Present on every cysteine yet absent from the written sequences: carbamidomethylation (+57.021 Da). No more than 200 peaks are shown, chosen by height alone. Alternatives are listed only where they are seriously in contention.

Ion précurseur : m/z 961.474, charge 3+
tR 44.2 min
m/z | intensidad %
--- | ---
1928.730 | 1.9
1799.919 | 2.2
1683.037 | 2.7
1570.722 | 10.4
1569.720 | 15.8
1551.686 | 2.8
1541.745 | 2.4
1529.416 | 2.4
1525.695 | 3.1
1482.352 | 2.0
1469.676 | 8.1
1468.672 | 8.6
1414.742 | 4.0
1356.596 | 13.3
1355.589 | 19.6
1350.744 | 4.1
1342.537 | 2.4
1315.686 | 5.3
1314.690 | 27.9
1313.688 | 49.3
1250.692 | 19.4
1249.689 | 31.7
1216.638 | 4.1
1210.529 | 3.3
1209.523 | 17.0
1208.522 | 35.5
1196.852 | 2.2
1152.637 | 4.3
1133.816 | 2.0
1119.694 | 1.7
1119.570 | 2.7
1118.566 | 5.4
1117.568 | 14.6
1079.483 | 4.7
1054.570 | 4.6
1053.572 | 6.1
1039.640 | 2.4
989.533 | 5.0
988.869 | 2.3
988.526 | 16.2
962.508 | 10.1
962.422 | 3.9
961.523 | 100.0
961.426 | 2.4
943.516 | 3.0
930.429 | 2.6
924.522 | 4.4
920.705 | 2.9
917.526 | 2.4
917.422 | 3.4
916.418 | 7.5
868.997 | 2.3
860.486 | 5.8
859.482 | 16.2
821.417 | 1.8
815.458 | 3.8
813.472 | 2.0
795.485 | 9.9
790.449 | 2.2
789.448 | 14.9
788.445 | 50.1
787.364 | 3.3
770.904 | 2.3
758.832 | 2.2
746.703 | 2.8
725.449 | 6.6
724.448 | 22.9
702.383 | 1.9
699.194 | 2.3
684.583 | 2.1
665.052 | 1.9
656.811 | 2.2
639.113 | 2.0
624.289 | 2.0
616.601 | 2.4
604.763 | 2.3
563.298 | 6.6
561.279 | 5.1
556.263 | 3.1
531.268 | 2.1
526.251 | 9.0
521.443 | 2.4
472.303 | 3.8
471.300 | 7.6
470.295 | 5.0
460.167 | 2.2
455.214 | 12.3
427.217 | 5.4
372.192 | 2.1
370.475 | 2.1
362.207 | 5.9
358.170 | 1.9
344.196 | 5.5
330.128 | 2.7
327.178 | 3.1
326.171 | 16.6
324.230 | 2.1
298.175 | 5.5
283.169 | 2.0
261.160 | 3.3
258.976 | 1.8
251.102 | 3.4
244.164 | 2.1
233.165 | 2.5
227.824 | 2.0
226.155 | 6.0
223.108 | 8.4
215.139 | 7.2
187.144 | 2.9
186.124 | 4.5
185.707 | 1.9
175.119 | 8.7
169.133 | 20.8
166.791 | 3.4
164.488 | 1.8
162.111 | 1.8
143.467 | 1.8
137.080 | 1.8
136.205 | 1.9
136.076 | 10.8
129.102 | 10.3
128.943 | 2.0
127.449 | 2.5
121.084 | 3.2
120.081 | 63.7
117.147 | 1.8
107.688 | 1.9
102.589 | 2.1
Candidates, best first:
1. SYGPRPEEYEFLTPVEEAPKGM(+15.99)LAR (99%)
Calculated mass: 2881.3956 Da
Intensity explained: 70%
Bond coverage: 15 of 24
From protein: Rho GDP-dissociation inhibitor 2 (ARHGDIB, P52566)
Position in protein: 145-169
Taxon: Homo sapiens
Measured neutral mass: 2881.400 Da
Stretches of unproven order: S1-Y2, G3-R5, P6-E8, P19-K20, G21-A24
What each peak is:
m/z 120.081: Imm-F
m/z 121.084: Imm-F isotope
m/z 136.076: Imm-Y
m/z 137.080: Imm-Y isotope
m/z 175.119: y1
m/z 186.124: int KG
m/z 187.144: int LT-CO
m/z 215.139: int LT
m/z 223.108: a2
m/z 226.155: int PK
m/z 233.165: int FL-CO
m/z 251.102: b2
m/z 261.160: int FL
m/z 298.175: int TPV
m/z 326.171: int PVE
m/z 327.178: int PVE isotope
m/z 330.128: int EEA
m/z 344.196: int FLT-H2O
m/z 362.207: int FLT
m/z 427.217: int TPVE
m/z 455.214: int PVEE
m/z 526.251: int PVEEA
m/z 561.279: b5
m/z 563.298: y5
m/z 604.763: b10(2+)
m/z 724.448: y7-CH4SO
m/z 725.449: y7-CH4SO isotope
m/z 788.445: y7
m/z 789.448: y7 isotope
m/z 790.449: y7 2nd isotope
m/z 795.485: y8-CH4SO
m/z 859.482: y8
m/z 860.486: y8 isotope
m/z 916.418: b8
m/z 917.422: b8 isotope
m/z 924.522: y9-CH4SO
m/z 988.526: y9
m/z 989.533: y9 isotope
m/z 1053.572: y10-CH4SO
m/z 1054.570: y10-CH4SO isotope
m/z 1079.483: b9
m/z 1117.568: y10
m/z 1118.566: y10 isotope
m/z 1119.570: y10 2nd isotope
m/z 1152.637: y11-CH4SO
m/z 1208.522: b10
m/z 1209.523: b10 isotope
m/z 1210.529: b10 2nd isotope
m/z 1216.638: y11
m/z 1249.689: y12-CH4SO
m/z 1250.692: y12-CH4SO isotope
m/z 1313.688: y12
m/z 1314.690: y12 isotope
m/z 1315.686: y12 2nd isotope
m/z 1350.744: y13-CH4SO
m/z 1355.589: b11
m/z 1356.596: b11 isotope
m/z 1414.742: y13
m/z 1468.672: b12
m/z 1469.676: b12 isotope
m/z 1569.720: b13
m/z 1570.722: b13 isotope

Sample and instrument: Species sampled: Homo sapiens. Acquired with HCD fragmentation.